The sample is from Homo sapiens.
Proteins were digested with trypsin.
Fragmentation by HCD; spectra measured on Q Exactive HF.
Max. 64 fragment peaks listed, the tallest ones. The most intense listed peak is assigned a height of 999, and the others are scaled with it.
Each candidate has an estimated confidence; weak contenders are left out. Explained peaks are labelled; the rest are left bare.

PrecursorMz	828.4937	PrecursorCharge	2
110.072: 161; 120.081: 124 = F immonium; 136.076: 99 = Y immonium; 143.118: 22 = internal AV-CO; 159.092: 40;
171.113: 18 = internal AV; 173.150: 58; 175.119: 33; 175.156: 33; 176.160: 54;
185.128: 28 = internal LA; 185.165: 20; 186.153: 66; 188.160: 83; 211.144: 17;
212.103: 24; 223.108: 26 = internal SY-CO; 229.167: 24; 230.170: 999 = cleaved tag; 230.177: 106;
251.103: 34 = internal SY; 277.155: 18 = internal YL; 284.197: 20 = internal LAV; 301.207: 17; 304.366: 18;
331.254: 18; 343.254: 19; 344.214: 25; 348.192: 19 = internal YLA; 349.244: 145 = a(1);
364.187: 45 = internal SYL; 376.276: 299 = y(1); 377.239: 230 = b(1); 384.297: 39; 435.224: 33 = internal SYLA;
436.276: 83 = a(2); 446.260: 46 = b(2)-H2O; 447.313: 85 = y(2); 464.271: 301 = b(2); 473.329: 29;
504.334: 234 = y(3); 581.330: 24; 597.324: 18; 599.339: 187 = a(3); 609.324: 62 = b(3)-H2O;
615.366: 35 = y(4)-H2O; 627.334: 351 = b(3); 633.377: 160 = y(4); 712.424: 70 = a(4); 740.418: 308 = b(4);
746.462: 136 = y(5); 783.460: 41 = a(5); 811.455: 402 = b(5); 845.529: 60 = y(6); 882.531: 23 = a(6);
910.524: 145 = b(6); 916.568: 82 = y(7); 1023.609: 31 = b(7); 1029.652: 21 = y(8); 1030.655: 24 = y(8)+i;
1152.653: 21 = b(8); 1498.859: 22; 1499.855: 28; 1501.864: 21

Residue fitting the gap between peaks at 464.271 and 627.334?
The gap equals 163.063 and corresponds to tyrosine (Y), which has a residue mass of 163.063.

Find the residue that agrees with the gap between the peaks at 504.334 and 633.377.
Here the gap is 129.043, a match for glutamate (E) with its residue mass of 129.043.

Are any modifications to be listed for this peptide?
Yes, this peptide carries a TMT 6/10/11-plex tag on the N-terminus and a TMT 6/10/11-plex tag on K11.

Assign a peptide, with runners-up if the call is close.
[TMT6plex]-FSYLAVIEGAK[TMT6plex], 0.99

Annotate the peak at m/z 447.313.
The ion y(2) gives the peak at m/z 447.313; it corresponds to the last 2 residues (AK), charge 1+.

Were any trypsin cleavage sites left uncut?
There are none.